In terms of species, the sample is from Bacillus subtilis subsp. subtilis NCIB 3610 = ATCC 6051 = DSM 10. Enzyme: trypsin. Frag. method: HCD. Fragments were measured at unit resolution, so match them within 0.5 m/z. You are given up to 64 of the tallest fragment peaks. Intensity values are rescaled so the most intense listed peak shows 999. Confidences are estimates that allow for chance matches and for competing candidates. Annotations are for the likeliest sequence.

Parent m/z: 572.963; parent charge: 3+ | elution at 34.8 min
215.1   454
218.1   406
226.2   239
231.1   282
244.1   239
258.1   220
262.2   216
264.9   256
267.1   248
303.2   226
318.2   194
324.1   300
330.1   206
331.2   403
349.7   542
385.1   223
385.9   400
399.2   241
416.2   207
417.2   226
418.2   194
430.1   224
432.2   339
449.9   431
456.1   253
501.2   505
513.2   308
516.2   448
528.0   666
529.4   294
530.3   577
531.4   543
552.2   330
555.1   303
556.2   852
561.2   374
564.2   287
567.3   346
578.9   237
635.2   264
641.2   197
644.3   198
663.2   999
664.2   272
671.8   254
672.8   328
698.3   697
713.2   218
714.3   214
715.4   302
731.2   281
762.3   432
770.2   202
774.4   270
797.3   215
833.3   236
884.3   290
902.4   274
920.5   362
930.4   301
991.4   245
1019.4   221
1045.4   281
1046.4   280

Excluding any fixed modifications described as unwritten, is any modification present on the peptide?
The answer is no.

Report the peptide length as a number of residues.
The peptide is 15 residues long.

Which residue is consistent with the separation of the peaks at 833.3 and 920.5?
Subtraction gives 87.2, which matches the residue mass of serine (S) (87.0).

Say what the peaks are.
y2	262.2
y4	432.2
y5	561.2
y6	698.3
y6++	349.7
y7	797.3
y7++	399.2
y8	884.3
y10++	528.0
b3	385.1
b4	516.2
b5	663.2
b6	762.3
b7	833.3
b7++	417.2
b8	920.5
b9	1019.4
b10++	578.9
b12++	671.8
y2-H2O	244.1
b8-H2O	902.4
precursor-H2O+++	567.3
b5 isotope	664.2

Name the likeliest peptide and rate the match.
IRDMFVASVHEGLDK, 0.99

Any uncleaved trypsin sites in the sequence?
1 skipped, after R2.

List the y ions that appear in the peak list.
y2, y4, y5, y6, y7, y8 and y10.

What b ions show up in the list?
b3, b4, b5, b6, b7, b8, b9, b10 and b12.

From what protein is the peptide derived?
Protein LiaH (liaH, O32201), residues 6 to 20.